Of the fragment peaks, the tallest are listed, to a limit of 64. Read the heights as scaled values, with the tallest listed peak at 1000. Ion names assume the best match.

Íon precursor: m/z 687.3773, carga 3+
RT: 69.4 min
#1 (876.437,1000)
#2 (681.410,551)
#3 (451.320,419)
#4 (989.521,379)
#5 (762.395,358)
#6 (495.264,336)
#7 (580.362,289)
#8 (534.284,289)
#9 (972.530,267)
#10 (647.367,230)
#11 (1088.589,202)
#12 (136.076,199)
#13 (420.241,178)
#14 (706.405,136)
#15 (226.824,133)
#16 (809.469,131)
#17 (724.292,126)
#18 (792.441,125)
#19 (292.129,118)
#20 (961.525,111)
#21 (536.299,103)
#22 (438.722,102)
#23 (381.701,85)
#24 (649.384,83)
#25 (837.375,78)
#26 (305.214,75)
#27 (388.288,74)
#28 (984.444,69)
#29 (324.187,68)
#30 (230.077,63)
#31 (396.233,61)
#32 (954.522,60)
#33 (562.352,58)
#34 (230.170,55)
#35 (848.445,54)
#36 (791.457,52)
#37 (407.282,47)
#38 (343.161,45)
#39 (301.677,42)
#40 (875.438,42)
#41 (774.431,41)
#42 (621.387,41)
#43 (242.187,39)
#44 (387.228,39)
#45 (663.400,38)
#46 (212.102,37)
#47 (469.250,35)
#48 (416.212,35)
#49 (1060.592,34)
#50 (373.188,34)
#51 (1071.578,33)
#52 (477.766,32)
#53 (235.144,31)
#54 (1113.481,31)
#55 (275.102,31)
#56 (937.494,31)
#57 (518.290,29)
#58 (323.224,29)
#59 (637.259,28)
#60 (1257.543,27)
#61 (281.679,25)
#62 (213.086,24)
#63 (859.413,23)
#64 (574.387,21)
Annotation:
ion	m/z
Imm-Y	136.076
DN internal	230.077
y2-H2O++	281.679
YQ internal	292.129
whole tag	305.214
NLD internal	343.161
y4-H2O++	396.233
b1	420.241
y1	451.320
y5-H2O++	477.766
b2	534.284
y6++	536.299
y2-H2O	562.352
y2	580.362
b3	647.367
y3-H2O	663.400
y3	681.410
b4	762.395
y4-H2O	791.457
y4-NH3	792.441
y4	809.469
a5	848.445
b5-NH3	859.413
b5	876.437
y5-H2O	954.522
a6	961.525
y5	972.530
b6	989.521
a7	1060.592
b7	1088.589
Matches:
  [+304.2071]-N[+0.9840]NLDNLVYQTEK[+304.2071] - 98%
Mods: a TMTpro tag on the N-terminus, deamidation on N1 and a TMTpro tag on K12
Share of listed intensity explained: 73%
Backbone bonds with an ion: 11 of 11
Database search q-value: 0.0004
Source protein: Chaperone protein DnaK (dnaK, Q6MNF8)
Species: Bdellovibrio bacteriovorus
Observed mass: 2059.110 Da

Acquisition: Proteins were subjected to digestion with trypsin. The spectra were recorded on Orbitrap Fusion Lumos.